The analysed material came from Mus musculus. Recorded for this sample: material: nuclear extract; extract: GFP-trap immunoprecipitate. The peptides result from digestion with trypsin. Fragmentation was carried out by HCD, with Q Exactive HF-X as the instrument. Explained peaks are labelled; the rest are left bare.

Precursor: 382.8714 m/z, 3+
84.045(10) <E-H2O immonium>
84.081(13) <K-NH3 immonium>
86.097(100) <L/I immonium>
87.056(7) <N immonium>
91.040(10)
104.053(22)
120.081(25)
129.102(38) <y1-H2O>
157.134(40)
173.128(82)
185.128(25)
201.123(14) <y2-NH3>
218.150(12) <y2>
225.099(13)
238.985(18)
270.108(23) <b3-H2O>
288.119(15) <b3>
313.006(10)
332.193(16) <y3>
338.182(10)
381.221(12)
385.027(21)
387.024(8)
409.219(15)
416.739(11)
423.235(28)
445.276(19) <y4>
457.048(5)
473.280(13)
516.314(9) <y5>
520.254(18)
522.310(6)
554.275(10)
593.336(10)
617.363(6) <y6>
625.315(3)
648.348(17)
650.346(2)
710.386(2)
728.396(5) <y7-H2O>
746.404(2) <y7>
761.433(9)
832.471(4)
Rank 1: DTALETALNAK (0.99)
Modified residues: none
Formula: C48H83N13O19
Monoisotopic mass: 1145.5928 Da
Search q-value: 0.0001
Protein: SWI/SNF-related matrix-associated actin-dependent regulator of chromatin subfamily A member 4 (Smarca4, Q3TKT4)
Location: 427-437
Protein's organism: Mus musculus
Precursor neutral mass: 1145.592 Da
Order taken from the database: D1-A3, A10-K11